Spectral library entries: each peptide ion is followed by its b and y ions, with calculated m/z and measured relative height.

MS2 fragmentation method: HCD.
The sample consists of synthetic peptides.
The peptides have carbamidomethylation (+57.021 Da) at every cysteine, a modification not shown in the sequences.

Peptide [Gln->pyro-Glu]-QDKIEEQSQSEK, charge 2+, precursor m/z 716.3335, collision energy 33
- 147.113 3000 <y1>
- 276.155 1400 <y2>
- 355.161 2600 <b3>
- 363.187 4199 <y3>
- 468.245 7598 <b4>
- 491.246 1100 <y4>
- 578.278 3401 <y5>
- 578.759 300 <b10(2+)>
- 597.288 2200 <b5>
- 603.304 1700 <y10(2+)>
- 706.337 3000 <y6>
- 726.330 1300 <b6>
- 835.379 5200 <y7>
- 854.389 600 <b7>
- 941.421 500 <b8>
- 964.422 10000 <y8>
- 1069.480 600 <b9>
- 1077.506 3301 <y9>
- 1156.512 400 <b10>
- 1285.554 300 <b11>

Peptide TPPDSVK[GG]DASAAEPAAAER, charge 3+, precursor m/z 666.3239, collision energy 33
- 175.119 700 <y1>
- 199.108 1500 <b2>
- 304.162 100 <y2>
- 307.666 1899 <y6(2+)>
- 375.199 500 <y3>
- 411.187 100 <b4>
- 446.236 1000 <y4>
- 498.219 200 <b5>
- 517.273 1200 <y5>
- 592.283 100 <b11(2+)>
- 597.288 800 <b6>
- 614.326 10000 <y6>
- 743.368 2100 <y7>
- 814.405 2700 <y8>
- 839.426 200 <b7>
- 885.442 1300 <y9>
- 899.932 800 <y17(2+)>
- 948.458 100 <y18(2+)>
- 954.453 300 <b8>
- 972.474 1500 <y10>
- 1025.490 300 <b9>
- 1043.512 700 <y11>
- 1158.539 900 <y12>
- 1383.639 100 <b13>
- 1400.676 400 <y13>

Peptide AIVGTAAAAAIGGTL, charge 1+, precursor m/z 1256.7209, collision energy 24
- 442.266 200 <b5>
- 460.277 200 <y5>
- 513.303 500 <b6>
- 531.314 300 <y6>
- 584.340 1600 <b7>
- 602.351 600 <y7>
- 655.377 3000 <b8>
- 673.388 700 <y8>
- 726.414 5898 <b9>
- 744.425 500 <y9>
- 797.452 10000 <b10>
- 815.462 200 <y10>
- 910.536 5498 <b11>
- 967.557 1700 <b12>
- 973.531 300 <y12>
- 1024.579 800 <b13>
- 1072.600 200 <y13>
- 1125.626 1300 <b14>